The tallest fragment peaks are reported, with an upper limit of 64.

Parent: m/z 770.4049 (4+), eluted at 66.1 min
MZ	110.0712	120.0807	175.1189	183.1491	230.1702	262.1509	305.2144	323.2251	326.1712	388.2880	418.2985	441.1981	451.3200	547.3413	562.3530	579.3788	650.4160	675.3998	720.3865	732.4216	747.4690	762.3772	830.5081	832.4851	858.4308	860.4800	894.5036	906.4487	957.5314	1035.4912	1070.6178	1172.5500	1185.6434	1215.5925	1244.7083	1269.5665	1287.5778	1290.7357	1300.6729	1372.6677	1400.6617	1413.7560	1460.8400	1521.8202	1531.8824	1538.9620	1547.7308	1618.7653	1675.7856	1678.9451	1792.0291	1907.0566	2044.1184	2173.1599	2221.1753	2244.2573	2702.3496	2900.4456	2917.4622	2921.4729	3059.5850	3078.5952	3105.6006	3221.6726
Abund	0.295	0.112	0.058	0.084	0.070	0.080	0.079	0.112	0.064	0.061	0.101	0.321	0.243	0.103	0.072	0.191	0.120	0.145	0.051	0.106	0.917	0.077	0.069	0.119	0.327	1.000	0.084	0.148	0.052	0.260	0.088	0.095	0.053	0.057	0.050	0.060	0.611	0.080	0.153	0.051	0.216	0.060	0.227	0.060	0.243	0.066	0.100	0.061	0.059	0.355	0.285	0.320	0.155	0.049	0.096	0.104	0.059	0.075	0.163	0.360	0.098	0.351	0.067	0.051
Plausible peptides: {"(+304.21)-AEGGTGEEHDLFAGLK(+304.21)PLEQESR": "99%"}
Calculated mass: 3077.5915 Da
Intensity explained: 46%
Bonds covered: 13 of 22
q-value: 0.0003
Protein match: Zinc finger, SWIM-type containing 8 (Zswim8, A0A8I6B124)
Annotated peaks: 175.1189 (y1), 262.1509 (y2), 858.4308 (y7), 1290.7357 (y8), 1460.8400 (y10), 1531.8824 (y11), 1678.9451 (y12), 1792.0291 (y13), 1907.0566 (y14), 2044.1184 (y15), 2173.1599 (y16), 720.3865 (b5), 906.4487 (b7), 1035.4912 (b8), 1172.5500 (b9), 1287.5778 (b10), 1400.6617 (b11), 1547.7308 (b12), 1618.7653 (b13), 1675.7856 (b14), 2221.1753 (b16), 1269.5665 (b10-18), 1372.6677 (a11), 3078.5952 (precursor), 110.0712 (immonium H), 120.0807 (immonium F), 305.2144 (whole tag)
Likely co-fragmented peptide: (+304.21)-LEQGQPIDDLM(+15.99)PAQK(+304.21) (3+), giving 451.3200 (y1), 547.3413 (b2), 579.3788 (y2), 650.4160 (y3), 675.3998 (b3), 732.4216 (b4), 747.4690 (y4), 860.4800 (b5), 894.5036 (y5), 957.5314 (b6), 1070.6178 (b7), 1185.6434 (b8), 1300.6729 (b9), 1413.7560 (b10)

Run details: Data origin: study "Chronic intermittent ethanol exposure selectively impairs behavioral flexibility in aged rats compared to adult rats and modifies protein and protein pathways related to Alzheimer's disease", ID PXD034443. Material from Rattus norvegicus was analysed. The protease used was trypsin. The mass spectrometer used for acquisition was Q Exactive HF.